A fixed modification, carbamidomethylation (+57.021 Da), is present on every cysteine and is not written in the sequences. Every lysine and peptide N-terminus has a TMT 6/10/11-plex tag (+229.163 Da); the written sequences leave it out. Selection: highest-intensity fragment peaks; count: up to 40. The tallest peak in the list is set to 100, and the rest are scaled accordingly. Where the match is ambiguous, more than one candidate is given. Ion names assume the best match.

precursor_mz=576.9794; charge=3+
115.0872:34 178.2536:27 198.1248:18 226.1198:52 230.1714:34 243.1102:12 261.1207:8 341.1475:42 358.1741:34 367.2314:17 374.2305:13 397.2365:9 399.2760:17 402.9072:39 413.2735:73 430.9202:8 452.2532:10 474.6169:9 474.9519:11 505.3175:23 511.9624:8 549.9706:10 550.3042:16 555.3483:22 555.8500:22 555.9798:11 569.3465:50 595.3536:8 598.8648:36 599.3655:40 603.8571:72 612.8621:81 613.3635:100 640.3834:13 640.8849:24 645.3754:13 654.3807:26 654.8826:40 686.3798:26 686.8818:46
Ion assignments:
mz,ion
230.1714,intact tag
243.1102,y3-18
261.1207,y3
341.1475,y4-17
358.1741,y4
367.2314,b1
413.2735,b3^2
505.3175,b5^2
569.3465,b6^2
603.8571,b7-18^2
612.8621,b7^2
613.3635,b7^2+i
686.3798,b8^2
Likeliest peptide: HTKPSQSM(+15.99)PQGG
Probability correct: 99%
Modifications: oxidation on M8
Calculated mass: 1727.9030 Da
Explained intensity: 50%
Source protein: Large ribosomal subunit protein uL24 (rplX, Q250M1)
Taxon: Desulfitobacterium hafniense
Residues whose order the peaks leave open: T2-K3, P4-S5, Q10-G12

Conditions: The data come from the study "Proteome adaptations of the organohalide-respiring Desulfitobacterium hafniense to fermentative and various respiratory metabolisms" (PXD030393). This one is from Desulfitobacterium hafniense DCB-2. The proteins underwent trypsin digestion. The mass spectrometer used was Orbitrap Fusion Lumos, with HCD as the fragmentation method.